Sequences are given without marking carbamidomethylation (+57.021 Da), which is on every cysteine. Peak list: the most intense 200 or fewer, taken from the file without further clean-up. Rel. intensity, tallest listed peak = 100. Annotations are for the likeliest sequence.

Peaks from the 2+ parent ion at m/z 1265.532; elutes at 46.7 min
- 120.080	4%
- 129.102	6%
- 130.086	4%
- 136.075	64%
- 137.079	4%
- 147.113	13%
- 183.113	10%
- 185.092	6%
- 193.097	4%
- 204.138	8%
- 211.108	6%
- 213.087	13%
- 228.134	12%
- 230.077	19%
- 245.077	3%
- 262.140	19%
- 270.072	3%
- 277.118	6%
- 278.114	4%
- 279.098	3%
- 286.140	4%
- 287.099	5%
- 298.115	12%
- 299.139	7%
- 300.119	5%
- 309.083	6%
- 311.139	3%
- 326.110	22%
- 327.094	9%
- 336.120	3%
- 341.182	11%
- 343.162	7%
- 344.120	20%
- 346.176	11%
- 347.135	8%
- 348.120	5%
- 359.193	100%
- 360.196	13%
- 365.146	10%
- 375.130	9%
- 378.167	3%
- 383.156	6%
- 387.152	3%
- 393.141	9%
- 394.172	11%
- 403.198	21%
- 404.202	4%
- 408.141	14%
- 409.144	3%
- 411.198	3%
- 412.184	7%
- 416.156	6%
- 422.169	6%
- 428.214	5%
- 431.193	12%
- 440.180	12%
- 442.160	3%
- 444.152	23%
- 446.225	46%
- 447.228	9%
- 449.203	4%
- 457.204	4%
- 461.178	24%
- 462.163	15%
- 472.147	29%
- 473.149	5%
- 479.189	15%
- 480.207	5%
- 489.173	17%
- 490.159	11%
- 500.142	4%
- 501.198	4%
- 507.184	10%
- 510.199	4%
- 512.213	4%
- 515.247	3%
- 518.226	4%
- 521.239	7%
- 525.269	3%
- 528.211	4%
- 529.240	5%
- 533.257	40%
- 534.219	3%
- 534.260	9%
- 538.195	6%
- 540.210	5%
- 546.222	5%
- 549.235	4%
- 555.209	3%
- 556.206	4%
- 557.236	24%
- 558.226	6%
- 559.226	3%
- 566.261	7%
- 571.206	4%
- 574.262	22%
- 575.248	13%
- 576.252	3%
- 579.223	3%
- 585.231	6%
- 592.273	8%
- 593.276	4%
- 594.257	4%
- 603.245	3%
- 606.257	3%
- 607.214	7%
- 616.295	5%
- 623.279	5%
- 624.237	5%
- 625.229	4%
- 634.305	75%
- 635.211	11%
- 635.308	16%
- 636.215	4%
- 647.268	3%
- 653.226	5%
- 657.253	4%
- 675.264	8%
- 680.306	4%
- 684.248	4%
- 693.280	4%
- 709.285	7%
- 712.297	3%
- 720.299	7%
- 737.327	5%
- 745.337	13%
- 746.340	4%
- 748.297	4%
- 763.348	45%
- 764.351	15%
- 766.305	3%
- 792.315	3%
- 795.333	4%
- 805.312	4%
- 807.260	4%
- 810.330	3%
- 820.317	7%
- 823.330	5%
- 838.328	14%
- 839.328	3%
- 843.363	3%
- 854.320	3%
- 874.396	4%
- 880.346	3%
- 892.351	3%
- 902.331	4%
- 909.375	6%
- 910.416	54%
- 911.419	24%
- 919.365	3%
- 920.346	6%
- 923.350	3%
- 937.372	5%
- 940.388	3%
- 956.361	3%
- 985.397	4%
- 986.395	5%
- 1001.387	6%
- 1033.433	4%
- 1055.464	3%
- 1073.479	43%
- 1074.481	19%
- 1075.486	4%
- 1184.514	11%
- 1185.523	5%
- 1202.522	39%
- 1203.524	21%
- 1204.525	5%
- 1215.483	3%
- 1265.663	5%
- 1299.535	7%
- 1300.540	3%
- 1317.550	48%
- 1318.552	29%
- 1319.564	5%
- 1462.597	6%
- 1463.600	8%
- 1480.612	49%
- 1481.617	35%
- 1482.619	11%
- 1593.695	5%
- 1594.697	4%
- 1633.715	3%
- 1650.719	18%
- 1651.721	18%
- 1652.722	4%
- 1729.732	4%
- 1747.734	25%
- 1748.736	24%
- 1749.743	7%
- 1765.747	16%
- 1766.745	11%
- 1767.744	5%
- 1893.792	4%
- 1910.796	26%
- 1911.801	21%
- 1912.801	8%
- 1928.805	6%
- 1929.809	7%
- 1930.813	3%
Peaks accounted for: -
Top hit: not identified
Observed mass: 2529.049 Da

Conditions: The analysed material came from Prevotella intermedia ATCC 25611 = DSM 20706. Experimental condition: strain: ATCC 25611. The proteins were cleaved with trypsin. Note that the instrument was Orbitrap Fusion Lumos.